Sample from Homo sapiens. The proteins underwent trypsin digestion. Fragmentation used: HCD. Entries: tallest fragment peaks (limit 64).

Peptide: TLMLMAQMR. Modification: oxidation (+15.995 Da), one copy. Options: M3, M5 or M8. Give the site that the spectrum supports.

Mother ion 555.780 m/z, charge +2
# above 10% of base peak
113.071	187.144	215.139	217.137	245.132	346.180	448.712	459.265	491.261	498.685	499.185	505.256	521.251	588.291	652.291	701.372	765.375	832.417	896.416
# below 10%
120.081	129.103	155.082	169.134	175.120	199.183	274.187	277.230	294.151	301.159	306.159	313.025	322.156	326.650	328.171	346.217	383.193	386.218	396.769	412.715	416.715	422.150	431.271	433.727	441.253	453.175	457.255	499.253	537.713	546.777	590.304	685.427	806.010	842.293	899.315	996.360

Site: M8. Peptide: TLMLMAQM[Oxidation]R. y2 at 322.156, y4 at 521.251 and b5 at 590.304 will fit M8 but will not fit M5. Ion(s) b3 at 346.180, y5 at 652.291 and y6 at 765.375: match for M8, no match for M3.

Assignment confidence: high, 90%
Next best: TLMLM[Oxidation]AQMR [very low, 10%]
Peak identities, assuming the first: 175.12 y1; 187.14 a2; 215.14 b2; 217.14 internal LM-CO; 245.13 internal LM; 322.16 y2; 326.65 y5^2+; 328.17 b3-H2O; 346.18 b3; 383.19 y6^2+; 386.22 y3-CH4SO; 416.72 y7-CH4SO^2+; 431.27 a4; 441.25 b4-H2O; 448.71 y7^2+; 457.26 y4-CH4SO; 459.27 b4; 505.26 y8^2+; 521.25 y4; 546.78 precursor-H2O^2+; 588.29 y5-CH4SO; 590.30 b5; 652.29 y5; 765.38 y6; 832.42 y7-CH4SO; 896.42 y7